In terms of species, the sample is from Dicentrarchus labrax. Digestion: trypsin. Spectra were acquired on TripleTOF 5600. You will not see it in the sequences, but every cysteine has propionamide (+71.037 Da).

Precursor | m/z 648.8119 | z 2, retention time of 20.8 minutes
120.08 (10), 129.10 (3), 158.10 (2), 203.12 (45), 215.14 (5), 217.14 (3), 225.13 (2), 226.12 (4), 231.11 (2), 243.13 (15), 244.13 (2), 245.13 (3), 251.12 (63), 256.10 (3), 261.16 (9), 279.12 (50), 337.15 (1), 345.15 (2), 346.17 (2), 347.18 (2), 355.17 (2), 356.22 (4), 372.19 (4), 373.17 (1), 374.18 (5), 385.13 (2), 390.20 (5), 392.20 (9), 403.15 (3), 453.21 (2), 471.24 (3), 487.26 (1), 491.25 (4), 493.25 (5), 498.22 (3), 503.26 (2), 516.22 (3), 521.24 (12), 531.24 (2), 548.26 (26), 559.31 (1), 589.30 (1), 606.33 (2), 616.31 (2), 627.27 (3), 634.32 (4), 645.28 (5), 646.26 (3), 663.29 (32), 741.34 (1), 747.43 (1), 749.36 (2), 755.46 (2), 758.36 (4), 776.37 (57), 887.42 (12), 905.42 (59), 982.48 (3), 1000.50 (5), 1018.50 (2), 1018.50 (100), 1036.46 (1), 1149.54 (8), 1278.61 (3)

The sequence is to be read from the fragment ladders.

The precursor at m/z 648.8119 with charge 2+ has a neutral mass of 1295.609 Da.

y series (read from the C-terminus; start 19.018, water plus a proton):
y2 261.16: +242.14 = a gap, perhaps E + L/I, or K + N
y3 390.20: +129.04 = E
y4 491.25: +101.05 = T
y5 548.26: +57.01 = G
y6 663.29: +115.03 = D
y7 776.37: +113.08 = L/I
y8 905.42: +129.05 = E
y9 1018.50: +113.08 = L/I
y10 1149.54: +131.04 = M
Between the last y ion and the whole peptide (MH+): 147.08 = F

b series, N-terminal end first, starting from the mass of a proton (1.007):
b2 279.12: +278.11 = a gap, perhaps F + M
b3 392.20: +113.08 = L/I
b4 521.24: +129.04 = E
b5 634.32: +113.08 = L/I
b6 749.36: +115.04 = D
b 1036.46: +287.10 = a stretch of undetermined residues
From the last b ion up to MH+ less water: 242.15 = a gap, perhaps E + L/I, or K + N

What the steps support is FMLELDGTE(242.14 Da); they leave the rest open. L is written for L/I.

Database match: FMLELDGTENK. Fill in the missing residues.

The gap of 242.14 is NK, calculated 242.138.
The whole peptide comes to 1295.607 Da, against 1295.609 measured.

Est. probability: 99%
Peak assignments: 1018.50 y9, 251.12 a2, 905.42 y8, 776.37 y7, 279.12 b2, 663.29 y6, 548.26 y5, 243.13 int LE, 521.24 b4, 887.42 y8-H2O, 120.08 immonium F, 392.20 b3, 261.16 y2, 1149.54 y10, 215.14 int LE-CO, 645.28 y6-H2O, 390.20 y3, 1000.50 y9-H2O, 356.22 int LEL, 491.25 y4, 634.32 b5, 758.36 y7-H2O, 372.19 y3-H2O, 217.14 int ML-CO, 245.13 int ML, 129.10 y1-H2O, 646.26 y6-NH3, 471.24 int LELD, 531.24 y5-NH3, 606.33 a5, 453.21 y8^2, 616.31 b5-H2O, 244.13 y2-NH3, 749.36 b6, 487.26 int MLEL, 373.17 y3-NH3, 1036.46 b9